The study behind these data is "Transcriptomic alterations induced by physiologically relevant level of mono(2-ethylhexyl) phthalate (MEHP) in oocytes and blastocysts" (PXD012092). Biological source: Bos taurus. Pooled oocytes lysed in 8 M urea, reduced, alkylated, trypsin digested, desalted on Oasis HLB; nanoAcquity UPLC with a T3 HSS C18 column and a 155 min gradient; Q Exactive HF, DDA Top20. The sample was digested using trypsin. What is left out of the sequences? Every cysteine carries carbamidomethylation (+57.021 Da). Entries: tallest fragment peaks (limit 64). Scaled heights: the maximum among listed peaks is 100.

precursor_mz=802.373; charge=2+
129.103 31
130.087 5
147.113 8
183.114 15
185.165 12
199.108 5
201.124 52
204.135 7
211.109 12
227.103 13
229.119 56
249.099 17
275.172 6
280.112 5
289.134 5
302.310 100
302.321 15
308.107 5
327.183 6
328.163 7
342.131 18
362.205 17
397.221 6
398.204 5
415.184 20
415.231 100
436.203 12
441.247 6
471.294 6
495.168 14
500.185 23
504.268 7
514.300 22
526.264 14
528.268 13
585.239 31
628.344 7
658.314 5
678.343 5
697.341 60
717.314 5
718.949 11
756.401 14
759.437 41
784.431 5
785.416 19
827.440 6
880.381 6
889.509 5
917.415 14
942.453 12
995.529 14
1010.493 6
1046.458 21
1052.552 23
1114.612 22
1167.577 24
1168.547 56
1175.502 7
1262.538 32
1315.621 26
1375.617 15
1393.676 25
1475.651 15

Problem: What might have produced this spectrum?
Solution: {"EVLSEENEMQPNGK": "secure"}

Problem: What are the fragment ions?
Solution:
129.10,y1-H2O
130.09,y1-NH3
147.11,y1
201.12,a2
204.14,y2
211.11,b2-H2O
229.12,b2
397.22,y4-H2O
398.20,y4-NH3
415.23,y4
526.26,y5-NH3
917.42,y8
1046.46,y9
1175.50,y10
1262.54,y11
1375.62,y12

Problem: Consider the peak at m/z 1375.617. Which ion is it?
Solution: Ion y12 is the peak at m/z 1375.617: the last 12 residues (LSEENEMQPNGK), charge 1+.

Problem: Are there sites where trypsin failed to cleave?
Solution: Missed sites: 0.

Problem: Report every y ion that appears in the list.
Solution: y1, y2, y4, y8, y9, y10, y11 and y12.